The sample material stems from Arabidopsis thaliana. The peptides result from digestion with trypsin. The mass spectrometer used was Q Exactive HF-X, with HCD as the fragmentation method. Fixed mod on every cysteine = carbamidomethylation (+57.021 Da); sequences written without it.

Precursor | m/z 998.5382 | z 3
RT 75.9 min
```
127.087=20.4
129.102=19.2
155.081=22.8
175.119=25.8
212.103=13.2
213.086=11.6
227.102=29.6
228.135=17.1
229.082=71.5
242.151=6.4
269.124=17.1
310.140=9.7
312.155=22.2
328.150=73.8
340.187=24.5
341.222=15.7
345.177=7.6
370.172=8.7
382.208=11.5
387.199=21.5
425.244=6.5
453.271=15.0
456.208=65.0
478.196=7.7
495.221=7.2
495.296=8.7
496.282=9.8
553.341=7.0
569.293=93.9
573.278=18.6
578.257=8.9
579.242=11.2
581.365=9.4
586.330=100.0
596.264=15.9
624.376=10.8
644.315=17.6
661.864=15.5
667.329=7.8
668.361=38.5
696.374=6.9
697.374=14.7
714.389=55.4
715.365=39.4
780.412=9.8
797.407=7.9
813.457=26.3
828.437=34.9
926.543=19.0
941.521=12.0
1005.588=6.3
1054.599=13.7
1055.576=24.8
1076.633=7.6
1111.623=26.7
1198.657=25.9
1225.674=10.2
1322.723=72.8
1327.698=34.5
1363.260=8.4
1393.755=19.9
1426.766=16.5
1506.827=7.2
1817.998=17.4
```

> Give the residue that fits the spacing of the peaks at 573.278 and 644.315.
That is a gap of 71.037, so it matches alanine (A) (residue mass 71.037).

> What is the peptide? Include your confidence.
#1 GPNPETPEILKPDVIAPGLNILAAWPDR, almost certain

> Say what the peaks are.
127.087 [a2]; 155.081 [b2]; 175.119 [y1]; 269.124 [b3]; 310.140 [PET-H2O internal]; 312.155 [PDV internal]; 328.150 [PET internal]; 340.187 [PEI internal]; 370.172 [y3-NH3]; 382.208 [PGLN internal]; 387.199 [y3]; 453.271 [PEIL internal]; 478.196 [b5-NH3]; 495.221 [b5]; 495.296 [PGLNI internal]; 573.278 [y4]; 578.257 [b6-H2O]; 579.242 [b6-NH3]; 581.365 [PEILK internal]; 596.264 [b6]; 644.315 [y5]; 661.864 [y12²⁺]; 667.329 [PETPEI internal]; 828.437 [y7]; 941.521 [y8]; 1225.674 [y11]; 1322.723 [y12]; 1363.260 [y25²⁺]; 1393.755 [y13]; 1817.998 [y17]